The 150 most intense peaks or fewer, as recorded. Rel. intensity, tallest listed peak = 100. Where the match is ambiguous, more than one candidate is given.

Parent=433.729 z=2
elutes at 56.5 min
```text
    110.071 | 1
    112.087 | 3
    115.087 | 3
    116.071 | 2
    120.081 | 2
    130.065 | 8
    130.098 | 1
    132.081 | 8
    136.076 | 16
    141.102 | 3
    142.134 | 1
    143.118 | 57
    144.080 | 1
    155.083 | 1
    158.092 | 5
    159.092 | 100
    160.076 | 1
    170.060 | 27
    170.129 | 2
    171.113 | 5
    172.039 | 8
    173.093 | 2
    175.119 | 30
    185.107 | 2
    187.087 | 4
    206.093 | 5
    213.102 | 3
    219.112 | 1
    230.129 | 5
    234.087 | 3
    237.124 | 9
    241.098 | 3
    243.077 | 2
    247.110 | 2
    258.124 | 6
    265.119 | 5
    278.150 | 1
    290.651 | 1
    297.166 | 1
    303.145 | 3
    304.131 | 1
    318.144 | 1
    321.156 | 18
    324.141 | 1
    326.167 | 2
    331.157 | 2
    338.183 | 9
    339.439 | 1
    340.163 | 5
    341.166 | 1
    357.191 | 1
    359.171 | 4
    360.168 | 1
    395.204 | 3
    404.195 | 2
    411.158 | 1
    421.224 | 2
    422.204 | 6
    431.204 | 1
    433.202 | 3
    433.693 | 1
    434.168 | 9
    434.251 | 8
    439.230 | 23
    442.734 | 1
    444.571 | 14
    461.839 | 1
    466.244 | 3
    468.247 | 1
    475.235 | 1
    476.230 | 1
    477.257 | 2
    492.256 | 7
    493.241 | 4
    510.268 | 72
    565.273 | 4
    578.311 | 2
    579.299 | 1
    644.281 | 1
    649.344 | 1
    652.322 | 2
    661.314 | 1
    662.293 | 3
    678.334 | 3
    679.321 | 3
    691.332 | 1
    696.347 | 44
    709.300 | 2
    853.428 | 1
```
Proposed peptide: GLWATYR
P(correct): 0.99
Could also be: none in contention
Modified residues: none | Explained intensity: 71% | Bond coverage: 5 of 6 | Precursor neutral mass: 865.443 Da | Peptide ends: one end was not made by the enzyme
Fragment ions:
- Imm-R-NH3, 112.09
- Imm-Y, 136.08
- a2, 143.12
- internal AT-H2O, 155.08
- y1-NH3, 158.09
- Imm-W, 159.09
- b2, 171.11
- internal AT, 173.09
- y1, 175.12
- internal WA-CO, 230.13
- internal TY-CO, 237.12
- internal TY-H2O, 247.11
- internal WA, 258.12
- internal TY, 265.12
- y2-NH3, 321.16
- y2, 338.18
- y5-NH3++, 340.16
- b3, 357.19
- internal WAT, 359.17
- y3-H2O, 421.22
- y3-NH3, 422.20
- y3, 439.23
- y4-H2O, 492.26
- y4-NH3, 493.24
- y4, 510.27
- y5-H2O, 678.33
- y5-NH3, 679.32
- y5, 696.35

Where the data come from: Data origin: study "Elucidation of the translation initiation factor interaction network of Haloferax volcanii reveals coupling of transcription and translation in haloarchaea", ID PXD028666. Origin (species): Haloferax volcanii. Sample details: material: cytoplasmic extract, nickel affinity eluate; extract: His6-tag co-affinity isolation, tryptic digest. enzyme=trypsin. Acquisition details: instrument LTQ Orbitrap Velos, fragmentation HCD.